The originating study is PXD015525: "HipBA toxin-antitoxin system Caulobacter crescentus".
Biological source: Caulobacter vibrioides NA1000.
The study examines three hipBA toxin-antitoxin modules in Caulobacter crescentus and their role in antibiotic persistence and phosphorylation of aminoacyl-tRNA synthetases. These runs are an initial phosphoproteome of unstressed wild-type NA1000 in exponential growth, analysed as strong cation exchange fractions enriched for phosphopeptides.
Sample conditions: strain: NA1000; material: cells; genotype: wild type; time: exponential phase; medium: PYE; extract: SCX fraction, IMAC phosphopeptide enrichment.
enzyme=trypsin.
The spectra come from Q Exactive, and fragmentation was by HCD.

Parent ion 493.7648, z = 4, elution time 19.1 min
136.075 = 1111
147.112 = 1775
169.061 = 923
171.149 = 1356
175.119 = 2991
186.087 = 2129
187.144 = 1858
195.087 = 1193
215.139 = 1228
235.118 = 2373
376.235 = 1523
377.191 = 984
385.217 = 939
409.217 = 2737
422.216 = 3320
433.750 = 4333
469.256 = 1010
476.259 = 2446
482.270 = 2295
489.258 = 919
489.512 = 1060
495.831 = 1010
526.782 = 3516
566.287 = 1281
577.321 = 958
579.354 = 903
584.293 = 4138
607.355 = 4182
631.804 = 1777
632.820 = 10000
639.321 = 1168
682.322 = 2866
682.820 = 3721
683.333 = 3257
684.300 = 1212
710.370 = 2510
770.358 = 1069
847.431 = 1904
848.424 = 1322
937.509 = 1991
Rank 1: HGLSVLTPDADDRAIVHR
P(correct): 0.90
Close rivals: none
PTMs: none
Calculated monoisotopic mass: 1971.0286 Da
Precursor mass error: +0.7 ppm
Precursor neutral mass: 1971.030 Da
Order not fixed by the main ion series: H1-G2, L3-L6, A10-D11, R13-H17
Fragment annotation:
136.075 = 1111 "n/a"
147.112 = 1775 "n/a"
169.061 = 923 "n/a"
171.149 = 1356 "n/a"
175.119 = 2991 "y1"
186.087 = 2129 "n/a"
187.144 = 1858 "int. LT-CO"
195.087 = 1193 "b2"
215.139 = 1228 "int. LT"
235.118 = 2373 "n/a"
376.235 = 1523 "y6²⁺"
377.191 = 984 "b4-H2O"
385.217 = 939 "n/a"
409.217 = 2737 "n/a"
422.216 = 3320 "y11³⁺"
433.750 = 4333 "y7²⁺"
469.256 = 1010 "n/a"
476.259 = 2446 "b5-H2O"
482.270 = 2295 "n/a"
489.258 = 919 "parent-H2O⁴⁺"
489.512 = 1060 "parent-NH3⁴⁺"
495.831 = 1010 "n/a"
526.782 = 3516 "y9²⁺"
566.287 = 1281 "n/a"
577.321 = 958 "n/a"
579.354 = 903 "n/a"
584.293 = 4138 "y10²⁺"
607.355 = 4182 "b6"
631.804 = 1777 "n/a"
632.820 = 10000 "y11²⁺"
639.321 = 1168 "n/a"
682.322 = 2866 "n/a"
682.820 = 3721 "n/a"
683.333 = 3257 "n/a"
684.300 = 1212 "n/a"
710.370 = 2510 "n/a"
770.358 = 1069 "n/a"
847.431 = 1904 "n/a"
848.424 = 1322 "n/a"
937.509 = 1991 "n/a"